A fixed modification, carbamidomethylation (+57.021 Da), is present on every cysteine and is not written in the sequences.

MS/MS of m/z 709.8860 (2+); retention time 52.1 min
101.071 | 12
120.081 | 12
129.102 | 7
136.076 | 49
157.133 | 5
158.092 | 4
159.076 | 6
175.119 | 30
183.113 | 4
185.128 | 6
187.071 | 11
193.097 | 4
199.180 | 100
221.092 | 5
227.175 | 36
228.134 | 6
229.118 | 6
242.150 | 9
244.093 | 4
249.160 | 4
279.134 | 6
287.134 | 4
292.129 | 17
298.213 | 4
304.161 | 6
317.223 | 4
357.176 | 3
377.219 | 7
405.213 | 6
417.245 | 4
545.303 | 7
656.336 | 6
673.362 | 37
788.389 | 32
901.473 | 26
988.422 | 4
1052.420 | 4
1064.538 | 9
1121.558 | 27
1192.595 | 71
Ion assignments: {"175.119": "y1", "304.161": "y2", "417.245": "y3", "545.303": "y4", "673.362": "y5", "788.389": "y6", "901.473": "y7", "1064.538": "y8", "1121.558": "y9", "1192.595": "y10", "227.175": "b2", "298.213": "b3", "158.092": "y1-NH3", "287.134": "y2-NH3", "656.336": "y5-NH3", "199.180": "a2", "157.133": "internal-IA-CO", "185.128": "internal-IA", "193.097": "internal-GY-CO", "221.092": "internal-GY", "229.118": "internal-LD", "242.150": "internal-QL", "244.093": "internal-DQ", "292.129": "internal-AGY", "357.176": "internal-LDQ", "405.213": "internal-IAGY", "101.071": "immonium Q", "136.076": "immonium Y"}
ID: LIAGYLDQQLER - confident, 99%
Mods: none
Chemical formula: C63H103N17O20
Error: +0.6 ppm
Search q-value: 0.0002
Neutral mass: 1417.757 Da
Order taken from the database: none

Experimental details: Sample origin: Synechococcus elongatus PCC 7942 = FACHB-805. Recorded for this sample: strain: PCC 7942; material: isolated thylakoid membranes; genotype: wild type; medium: BG11; treatment: growth light (40 µmol photons m-2 s-1); time: 14 days. Digestion: trypsin. Data acquired on Q Exactive.